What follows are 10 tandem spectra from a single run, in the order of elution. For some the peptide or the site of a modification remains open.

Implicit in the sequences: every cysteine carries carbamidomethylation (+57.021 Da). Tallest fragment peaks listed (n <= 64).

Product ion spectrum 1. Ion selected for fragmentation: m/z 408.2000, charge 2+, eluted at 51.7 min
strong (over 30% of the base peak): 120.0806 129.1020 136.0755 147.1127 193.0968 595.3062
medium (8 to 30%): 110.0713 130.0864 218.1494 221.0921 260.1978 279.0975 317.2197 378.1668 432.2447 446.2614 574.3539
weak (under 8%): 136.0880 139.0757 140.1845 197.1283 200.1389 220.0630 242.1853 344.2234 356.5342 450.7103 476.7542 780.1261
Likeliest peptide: GYYDVAK (confidence 0.99)
Fragment matches: 147.1127: y1, 218.1494: y2, 317.2197: y3, 432.2447: y4, 595.3062: y5, 221.0921: b2, 129.1020: y1-H2O, 130.0864: y1-NH3, 200.1389: y2-H2O, 193.0968: a2, 279.0975: YD internal, 378.1668: YDV internal, 136.0755: Imm-Y

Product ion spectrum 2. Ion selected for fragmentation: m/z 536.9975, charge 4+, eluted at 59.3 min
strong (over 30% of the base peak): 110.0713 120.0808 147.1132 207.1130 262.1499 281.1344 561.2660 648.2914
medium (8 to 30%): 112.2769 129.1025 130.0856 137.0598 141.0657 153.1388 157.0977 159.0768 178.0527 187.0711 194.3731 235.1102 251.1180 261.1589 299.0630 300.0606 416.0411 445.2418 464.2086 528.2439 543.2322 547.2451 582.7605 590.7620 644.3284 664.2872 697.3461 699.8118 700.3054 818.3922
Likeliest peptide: FSPSHSSMSHLEAVSPSDSR (confidence 0.90)
Fragment matches: 262.1499: y2, 464.2086: y4, 561.2660: y5, 281.1344: y5++, 648.2914: y6, 818.3922: y8, 235.1102: b2, 543.2322: b10++, 664.2872: b12++, 699.8118: b13++, 590.7620: b11-H2O++, 207.1130: a2, 110.0713: Imm-H, 120.0808: Imm-F

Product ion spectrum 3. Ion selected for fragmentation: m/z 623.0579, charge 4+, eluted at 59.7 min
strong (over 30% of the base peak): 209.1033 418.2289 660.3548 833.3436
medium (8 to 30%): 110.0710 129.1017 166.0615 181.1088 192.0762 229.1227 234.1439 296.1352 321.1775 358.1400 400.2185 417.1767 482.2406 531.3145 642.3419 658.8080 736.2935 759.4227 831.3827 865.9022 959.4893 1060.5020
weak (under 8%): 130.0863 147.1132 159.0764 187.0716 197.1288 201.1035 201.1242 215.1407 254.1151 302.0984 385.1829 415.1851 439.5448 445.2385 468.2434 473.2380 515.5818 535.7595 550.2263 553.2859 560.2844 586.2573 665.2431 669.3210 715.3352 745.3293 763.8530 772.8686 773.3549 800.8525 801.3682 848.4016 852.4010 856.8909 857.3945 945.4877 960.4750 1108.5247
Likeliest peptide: AHSVNNHAKPMEIDGEVEIPSSK (confidence 0.99)
Fragment matches: 147.1132: y1, 234.1439: y2, 321.1775: y3, 418.2289: y4, 531.3145: y5, 660.3548: y6, 759.4227: y7, 945.4877: y9, 1060.5020: y10, 209.1033: b2, 296.1352: b3, 831.3827: b8, 959.4893: b9, 658.8080: b12++, 439.5448: b12+++, 772.8686: b14++, 515.5818: b14+++, 801.3682: b15++, 865.9022: b16++, 129.1017: y1-H2O, 130.0863: y1-NH3, 400.2185: y4-H2O, 201.1035: y4-NH3++, 642.3419: y6-H2O, 763.8530: b14-H2O++, 856.8909: b16-H2O++, 857.3945: b16-NH3++, 181.1088: a2, 159.0764: GE-CO internal, 187.0716: GE internal, 302.0984: DGE internal, 358.1400: PME internal, 415.1851: EIDG internal, 586.2573: PMEID internal, 110.0710: Imm-H

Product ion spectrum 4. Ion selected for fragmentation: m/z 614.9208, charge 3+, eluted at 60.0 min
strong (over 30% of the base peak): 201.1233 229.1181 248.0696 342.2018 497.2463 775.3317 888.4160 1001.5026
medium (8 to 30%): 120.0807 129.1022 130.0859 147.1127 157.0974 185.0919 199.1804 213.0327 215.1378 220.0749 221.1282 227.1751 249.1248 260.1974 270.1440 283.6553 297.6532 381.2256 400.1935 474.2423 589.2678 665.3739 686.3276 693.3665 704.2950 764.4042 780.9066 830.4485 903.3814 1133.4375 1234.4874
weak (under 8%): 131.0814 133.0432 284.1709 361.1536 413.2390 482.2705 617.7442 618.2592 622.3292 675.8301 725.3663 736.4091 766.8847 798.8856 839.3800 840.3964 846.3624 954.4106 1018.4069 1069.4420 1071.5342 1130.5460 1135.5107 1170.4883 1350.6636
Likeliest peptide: SCLTFTDDGCGM(+15.99)TPHK (confidence 0.99)
Fragment matches: 147.1127: y1, 284.1709: y2, 381.2256: y3, 482.2705: y4, 686.3276: y6, 846.3624: y7, 903.3814: y8, 1018.4069: y9, 1133.4375: y10, 1234.4874: y11, 617.7442: y11++, 248.0696: b2, 361.1536: b3, 129.1022: y1-H2O, 130.0859: y1-NH3, 622.3292: y6-CH4SO, 839.3800: y8-CH4SO, 954.4106: y9-CH4SO, 1069.4420: y10-CH4SO, 1170.4883: y11-CH4SO, 220.0749: a2, 120.0807: Imm-F, 133.0432: Imm-C(cam)

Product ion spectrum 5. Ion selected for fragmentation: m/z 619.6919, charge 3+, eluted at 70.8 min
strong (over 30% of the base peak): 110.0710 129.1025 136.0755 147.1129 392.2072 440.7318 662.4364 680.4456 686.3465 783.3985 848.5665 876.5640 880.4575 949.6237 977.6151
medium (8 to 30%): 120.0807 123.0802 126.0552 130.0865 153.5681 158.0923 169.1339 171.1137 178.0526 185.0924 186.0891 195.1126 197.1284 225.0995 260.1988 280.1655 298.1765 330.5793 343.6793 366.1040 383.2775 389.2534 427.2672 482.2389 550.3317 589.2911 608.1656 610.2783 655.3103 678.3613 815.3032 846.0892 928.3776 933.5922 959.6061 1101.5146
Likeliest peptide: LLRPLSPVTPPPPNSGSK (confidence 0.99)
Fragment matches: 147.1129: y1, 589.2911: y6, 686.3465: y7, 343.6793: y7++, 783.3985: y8, 392.2072: y8++, 880.4575: y9, 440.7318: y9++, 383.2775: b3, 680.4456: b6, 389.2534: b7++, 876.5640: b8, 977.6151: b9, 129.1025: y1-H2O, 130.0865: y1-NH3, 662.4364: b6-H2O, 959.6061: b9-H2O, 848.5665: a8, 949.6237: a9, 169.1339: PV-CO internal, 185.0924: SP internal, 195.1126: PP internal, 197.1284: PV internal, 280.1655: PLS-H2O internal, 298.1765: PLS internal

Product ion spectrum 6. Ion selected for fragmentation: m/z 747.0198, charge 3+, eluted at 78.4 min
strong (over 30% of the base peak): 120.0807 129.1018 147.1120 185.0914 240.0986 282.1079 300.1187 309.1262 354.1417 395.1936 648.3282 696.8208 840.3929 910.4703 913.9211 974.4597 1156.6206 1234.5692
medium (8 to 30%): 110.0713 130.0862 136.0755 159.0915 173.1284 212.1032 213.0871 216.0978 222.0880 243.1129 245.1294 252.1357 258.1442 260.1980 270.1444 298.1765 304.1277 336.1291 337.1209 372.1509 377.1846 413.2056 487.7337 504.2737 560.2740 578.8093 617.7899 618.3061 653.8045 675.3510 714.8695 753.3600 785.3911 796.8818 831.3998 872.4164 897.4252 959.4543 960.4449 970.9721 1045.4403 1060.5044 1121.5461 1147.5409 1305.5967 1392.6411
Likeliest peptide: DPSLFSSLSASSTSSHGSSAAQK (confidence 0.99)
Fragment matches: 147.1120: y1, 504.2737: y5, 648.3282: y7, 785.3911: y8, 872.4164: y9, 959.4543: y10, 1060.5044: y11, 1147.5409: y12, 1234.5692: y13, 617.7899: y13++, 1305.5967: y14, 1392.6411: y15, 696.8208: y15++, 753.3600: y16++, 796.8818: y17++, 840.3929: y18++, 913.9211: y19++, 213.0871: b2, 300.1187: b3, 413.2056: b4, 560.2740: b5, 129.1018: y1-H2O, 130.0862: y1-NH3, 258.1442: y2-NH3, 831.3998: y18-H2O++, 282.1079: b3-H2O, 395.1936: b4-H2O, 185.0914: a2, 298.1765: PSL internal, 110.0713: Imm-H, 120.0807: Imm-F

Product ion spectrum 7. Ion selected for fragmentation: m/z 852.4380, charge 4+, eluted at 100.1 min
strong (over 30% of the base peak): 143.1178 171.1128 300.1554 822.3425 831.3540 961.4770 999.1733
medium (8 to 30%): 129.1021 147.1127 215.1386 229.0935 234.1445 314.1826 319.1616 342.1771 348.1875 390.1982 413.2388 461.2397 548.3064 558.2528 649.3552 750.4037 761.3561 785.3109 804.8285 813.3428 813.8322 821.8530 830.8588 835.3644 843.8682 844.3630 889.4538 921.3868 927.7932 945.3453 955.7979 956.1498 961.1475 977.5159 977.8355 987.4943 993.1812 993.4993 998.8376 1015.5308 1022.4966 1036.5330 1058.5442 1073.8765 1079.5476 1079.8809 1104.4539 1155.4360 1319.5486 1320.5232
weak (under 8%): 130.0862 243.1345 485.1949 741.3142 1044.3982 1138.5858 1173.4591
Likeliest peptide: GIEILTDM(+15.99)SRPVELSDRETLLNSATTSLNSK (confidence 0.90)
Fragment matches: 147.1127: y1, 234.1445: y2, 348.1875: y3, 548.3064: y5, 649.3552: y6, 750.4037: y7, 961.1475: y26+++, 998.8376: y27+++, 1036.5330: y28+++, 1079.5476: y29+++, 171.1128: b2, 300.1554: b3, 413.2388: b4, 1058.5442: b29+++, 129.1021: y1-H2O, 130.0862: y1-NH3, 143.1178: a2, 961.4770: y26+++ isotope, 999.1733: y27+++ isotope, 1079.8809: y29+++ isotope

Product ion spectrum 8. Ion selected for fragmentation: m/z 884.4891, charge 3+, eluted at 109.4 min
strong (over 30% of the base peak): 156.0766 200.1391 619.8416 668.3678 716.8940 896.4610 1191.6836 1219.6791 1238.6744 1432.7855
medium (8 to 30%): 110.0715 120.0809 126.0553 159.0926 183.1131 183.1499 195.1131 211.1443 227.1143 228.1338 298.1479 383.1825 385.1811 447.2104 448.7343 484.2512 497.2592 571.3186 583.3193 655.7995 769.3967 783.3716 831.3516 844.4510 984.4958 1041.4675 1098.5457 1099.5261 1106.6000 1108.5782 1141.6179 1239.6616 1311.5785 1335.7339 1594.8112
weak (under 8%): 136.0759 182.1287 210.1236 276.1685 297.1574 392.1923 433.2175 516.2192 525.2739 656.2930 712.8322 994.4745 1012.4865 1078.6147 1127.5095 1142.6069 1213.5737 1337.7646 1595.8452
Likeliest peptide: RNPNATELPLLPPPPSLPTIGAETR (confidence 0.90)
Fragment matches: 276.1685: y2, 844.4510: y8, 1141.6179: y11, 571.3186: y11++, 1238.6744: y12, 619.8416: y12++, 1335.7339: y13, 668.3678: y13++, 1432.7855: y14, 716.8940: y14++, 783.3716: b7, 392.1923: b7++, 896.4610: b8, 448.7343: b8++, 497.2592: b9++, 1106.6000: b10, 1219.6791: b11, 1239.6616: y24-NH3++, 383.1825: b7-H2O++, 1191.6836: a11, 183.1499: LP-CO internal, 195.1131: PP internal, 211.1443: LP internal

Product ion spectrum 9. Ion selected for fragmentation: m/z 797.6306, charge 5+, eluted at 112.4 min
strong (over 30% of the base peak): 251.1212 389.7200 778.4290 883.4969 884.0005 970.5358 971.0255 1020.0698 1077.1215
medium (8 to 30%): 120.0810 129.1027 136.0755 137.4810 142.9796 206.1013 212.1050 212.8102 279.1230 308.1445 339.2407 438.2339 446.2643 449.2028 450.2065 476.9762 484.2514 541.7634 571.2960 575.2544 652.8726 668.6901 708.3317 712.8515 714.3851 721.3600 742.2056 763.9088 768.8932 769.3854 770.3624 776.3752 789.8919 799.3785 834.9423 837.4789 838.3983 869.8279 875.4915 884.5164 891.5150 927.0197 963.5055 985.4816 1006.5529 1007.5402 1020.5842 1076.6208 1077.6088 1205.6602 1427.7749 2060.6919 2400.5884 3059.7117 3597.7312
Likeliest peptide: MFPM(+15.99)DSKPSLLNPTGSILVSSPLKPNPLDLPQLQHR (confidence 0.65); else M(+15.99)FPMDSKPSLLNPTGSILVSSPLKPNPLDLPQLQHR (confidence 0.25)
Same sequence; the site is what is uncertain.
Fragment matches (top candidate): 778.4290: y6, 389.7200: y6++, 891.5150: y7, 446.2643: y7++, 1006.5529: y8, 1427.7749: y12, 714.3851: y12++, 883.4969: y15++, 927.0197: y16++, 970.5358: y17++, 1020.0698: y18++, 1076.6208: y19++, 837.4789: y23+++, 869.8279: y24+++, 212.1050: y3-NH3++, 251.1212: a2, 339.2407: PLK internal, 120.0810: Imm-F, 884.0005: y15++ isotope, 1077.1215: y19++ isotope

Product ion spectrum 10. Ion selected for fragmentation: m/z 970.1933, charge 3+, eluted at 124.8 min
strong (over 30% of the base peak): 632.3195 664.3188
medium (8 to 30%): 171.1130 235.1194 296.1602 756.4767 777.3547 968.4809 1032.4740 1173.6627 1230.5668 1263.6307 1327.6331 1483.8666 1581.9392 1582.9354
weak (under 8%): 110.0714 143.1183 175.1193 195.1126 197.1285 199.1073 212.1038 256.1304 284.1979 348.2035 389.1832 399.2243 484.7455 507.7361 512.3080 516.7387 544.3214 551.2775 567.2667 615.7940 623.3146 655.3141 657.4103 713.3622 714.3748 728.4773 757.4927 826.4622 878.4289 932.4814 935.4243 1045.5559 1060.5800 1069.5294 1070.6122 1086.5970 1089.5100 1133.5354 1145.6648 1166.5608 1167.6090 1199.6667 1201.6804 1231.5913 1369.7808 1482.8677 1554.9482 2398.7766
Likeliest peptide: GIIDLSQVPHLPVLVPPTPGTPATAM(+15.99)DR (confidence 0.99)
Fragment matches: 175.1193: y1, 777.3547: y7, 389.1832: y7++, 935.4243: y9, 1032.4740: y10, 516.7387: y10++, 1133.5354: y11, 567.2667: y11++, 1230.5668: y12, 615.7940: y12++, 1327.6331: y13, 664.3188: y13++, 171.1130: b2, 284.1979: b3, 399.2243: b4, 512.3080: b5, 826.4622: b8, 1060.5800: b10, 1173.6627: b11, 1369.7808: b13, 1482.8677: b14, 1581.9392: b15, 713.3622: y7-CH4SO, 968.4809: y10-CH4SO, 484.7455: y10-CH4SO++, 507.7361: y10-H2O++, 1069.5294: y11-CH4SO, 1263.6307: y13-CH4SO, 632.3195: y13-CH4SO++, 655.3141: y13-H2O++, 143.1183: a2, 1145.6648: a11, 195.1126: PP internal, 197.1285: VP internal, 199.1073: PT internal, 235.1194: PH internal, 256.1304: TPG internal, 296.1602: PPT internal, 348.2035: PHL internal, 544.3214: PHLPV internal, 657.4103: PHLPVL internal, 110.0714: Imm-H, 1483.8666: b14 isotope, 1582.9354: b15 isotope

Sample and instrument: Proteins were proteolysed with trypsin. Which fragmentation method? HCD.